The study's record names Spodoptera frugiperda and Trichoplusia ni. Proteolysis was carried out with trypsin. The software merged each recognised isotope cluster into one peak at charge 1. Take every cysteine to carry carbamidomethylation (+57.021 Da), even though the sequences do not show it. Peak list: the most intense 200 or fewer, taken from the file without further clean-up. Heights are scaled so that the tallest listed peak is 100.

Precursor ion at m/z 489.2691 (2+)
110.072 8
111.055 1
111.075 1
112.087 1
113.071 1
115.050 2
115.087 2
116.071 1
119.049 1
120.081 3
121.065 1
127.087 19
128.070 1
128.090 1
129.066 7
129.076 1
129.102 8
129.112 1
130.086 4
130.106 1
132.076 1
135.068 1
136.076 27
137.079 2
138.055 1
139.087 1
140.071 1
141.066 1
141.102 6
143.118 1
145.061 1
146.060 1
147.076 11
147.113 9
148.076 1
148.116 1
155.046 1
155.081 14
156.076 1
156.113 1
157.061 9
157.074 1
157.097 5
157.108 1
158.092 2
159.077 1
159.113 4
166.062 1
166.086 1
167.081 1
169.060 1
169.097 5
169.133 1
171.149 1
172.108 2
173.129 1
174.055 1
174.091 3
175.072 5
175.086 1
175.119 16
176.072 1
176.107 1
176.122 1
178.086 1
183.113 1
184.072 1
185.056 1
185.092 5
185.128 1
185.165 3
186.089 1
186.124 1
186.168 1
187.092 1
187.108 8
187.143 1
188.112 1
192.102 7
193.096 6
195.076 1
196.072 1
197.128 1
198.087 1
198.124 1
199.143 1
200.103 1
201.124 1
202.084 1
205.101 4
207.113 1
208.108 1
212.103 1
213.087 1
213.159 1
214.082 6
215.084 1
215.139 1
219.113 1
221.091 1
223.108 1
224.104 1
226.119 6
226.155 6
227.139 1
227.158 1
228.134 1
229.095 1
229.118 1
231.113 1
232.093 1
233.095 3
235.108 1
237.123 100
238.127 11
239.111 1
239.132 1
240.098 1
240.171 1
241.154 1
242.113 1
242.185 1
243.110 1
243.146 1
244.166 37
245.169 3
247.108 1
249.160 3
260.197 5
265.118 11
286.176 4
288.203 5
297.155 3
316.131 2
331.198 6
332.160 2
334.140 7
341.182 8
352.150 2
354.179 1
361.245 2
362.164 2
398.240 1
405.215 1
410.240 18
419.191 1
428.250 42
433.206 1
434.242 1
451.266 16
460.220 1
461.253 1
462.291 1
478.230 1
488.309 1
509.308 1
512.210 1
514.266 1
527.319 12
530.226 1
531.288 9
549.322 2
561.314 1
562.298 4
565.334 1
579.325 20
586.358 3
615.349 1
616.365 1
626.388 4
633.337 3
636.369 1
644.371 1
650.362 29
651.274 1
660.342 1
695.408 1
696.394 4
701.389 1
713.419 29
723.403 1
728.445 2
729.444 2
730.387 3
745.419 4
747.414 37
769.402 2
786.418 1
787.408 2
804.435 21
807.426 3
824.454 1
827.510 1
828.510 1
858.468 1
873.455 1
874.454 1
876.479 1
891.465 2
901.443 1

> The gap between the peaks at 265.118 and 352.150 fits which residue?
A difference of 87.032 is observed; it matches serine (S), residue mass 87.032.

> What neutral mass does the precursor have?
976.524 Da. Working: subtract the proton mass 1.00728 from the m/z, then multiply by 2.

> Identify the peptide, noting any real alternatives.
#1 TYSVVPSPK - 99%

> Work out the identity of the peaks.
129.10 [y1-H2O] | 130.09 [y1-NH3] | 130.11 [y1-H2O 13C] | 136.08 [immonium Y] | 137.08 [immonium Y 13C] | 147.11 [y1] | 148.12 [y1 13C] | 157.10 [internal PS-CO] | 159.11 [internal SV-CO] | 167.08 [internal PS-H2O] | 169.10 [internal SV-H2O] | 169.13 [internal VP-CO] | 171.15 [internal VV-CO] | 185.09 [internal PS] | 187.11 [internal SV] | 188.11 [internal SV 13C] | 197.13 [internal VP] | 199.14 [internal VV] | 226.16 [y2-H2O] | 227.14 [y2-NH3] | 227.16 [y2-H2O 13C] | 237.12 [a2] | 238.13 [a2 13C] | 239.13 [a2 13C2] | 244.17 [y2] | 245.17 [y2 13C] | 247.11 [b2-H2O] | 265.12 [b2] | 286.18 [internal SVV] | 331.20 [y3] | 334.14 [b3-H2O] | 352.15 [b3] | 410.24 [y4-H2O] | 428.25 [y4] | 433.21 [b4-H2O] | 509.31 [y5-H2O] | 527.32 [y5] | 626.39 [y6] | 695.41 [y7-H2O] | 696.39 [y7-NH3] | 713.42 [y7] | 858.47 [y8-H2O] | 876.48 [y8]

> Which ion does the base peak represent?
The ion a2 accounts for m/z 237.123: the first 2 residues (TY), charge 1+, minus CO.